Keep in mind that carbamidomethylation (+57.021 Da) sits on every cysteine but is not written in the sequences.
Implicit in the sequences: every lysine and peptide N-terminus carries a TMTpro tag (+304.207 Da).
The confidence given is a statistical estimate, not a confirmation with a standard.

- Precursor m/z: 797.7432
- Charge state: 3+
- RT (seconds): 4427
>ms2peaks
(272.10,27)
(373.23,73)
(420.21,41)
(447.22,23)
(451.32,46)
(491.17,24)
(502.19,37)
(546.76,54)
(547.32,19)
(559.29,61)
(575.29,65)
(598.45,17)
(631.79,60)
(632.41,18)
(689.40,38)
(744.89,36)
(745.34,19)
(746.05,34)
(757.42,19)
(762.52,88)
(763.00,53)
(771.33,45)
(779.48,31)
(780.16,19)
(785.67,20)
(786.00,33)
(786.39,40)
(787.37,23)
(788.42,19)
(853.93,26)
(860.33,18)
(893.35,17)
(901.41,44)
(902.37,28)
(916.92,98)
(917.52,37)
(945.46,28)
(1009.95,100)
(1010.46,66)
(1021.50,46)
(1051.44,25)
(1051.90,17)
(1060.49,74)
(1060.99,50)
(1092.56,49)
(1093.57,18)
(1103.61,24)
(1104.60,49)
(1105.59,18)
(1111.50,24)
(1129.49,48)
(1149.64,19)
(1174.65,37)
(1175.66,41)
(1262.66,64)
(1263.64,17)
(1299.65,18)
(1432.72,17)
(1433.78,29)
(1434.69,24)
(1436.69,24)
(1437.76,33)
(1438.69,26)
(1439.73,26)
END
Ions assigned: 272.10 [y2 +PR]; 373.23 [y3 +T]; 502.19 [y4 +E]; 559.29 [y5 +G]; 787.37 [y7 +DL]; 901.41 [y8 +N]; 451.32 [y8(2+)]; 1129.49 [y10 +DL]; 1299.65 [y12 +GI]; 785.67 [y15(2+) +AQA]; 893.35 [b5]; 447.22 [b5(2+)]; 1021.50 [b6 +Q]; 1092.56 [b7 +A]; 1149.64 [b8 +G]; 1262.66 [b9 +I]; 631.79 [b9(2+)]; 689.40 [b10(2+) +D]; 860.33 [b13(2+) +LND]; 916.92 [b14(2+) +L]; 945.46 [b15(2+) +G]; 1009.95 [b16(2+) +E]; 1060.49 [b17(2+) +T]; 1111.50 [y10-H2O]; 547.32 [b2-H2O]; 1051.44 [b17-H2O(2+)]; 902.37 [y8+i]; 1093.57 [b7+i]; 1263.64 [b9+i]
Putative peptide: M[+15.9949]LEQAQAGIDLNDLGETPR
Confidence in the match: 0.99
Modifications: oxidation on M1; Formula: C94[13C]7H168N26[15N]2O36S; Share of listed intensity explained: 49%; Bonds covered: 14 of 18; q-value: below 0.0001; Protein's organism: Streptomyces formicae; Measured neutral mass: 2390.208 Da

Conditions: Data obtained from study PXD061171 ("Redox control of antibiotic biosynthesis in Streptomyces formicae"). The sample material stems from Streptomyces formicae. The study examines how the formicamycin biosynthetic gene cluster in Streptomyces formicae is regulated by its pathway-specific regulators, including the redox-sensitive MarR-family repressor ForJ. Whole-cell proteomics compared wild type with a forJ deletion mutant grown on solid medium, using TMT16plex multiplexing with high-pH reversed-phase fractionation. The sample: material: whole-cell biomass; medium: SFM agar; time: 5 days growth. Cleaved with trypsin. The mass spectrometer used was Orbitrap Eclipse, with CID as the fragmentation method. Fragment masses are of low resolution, good to about 0.5 m/z.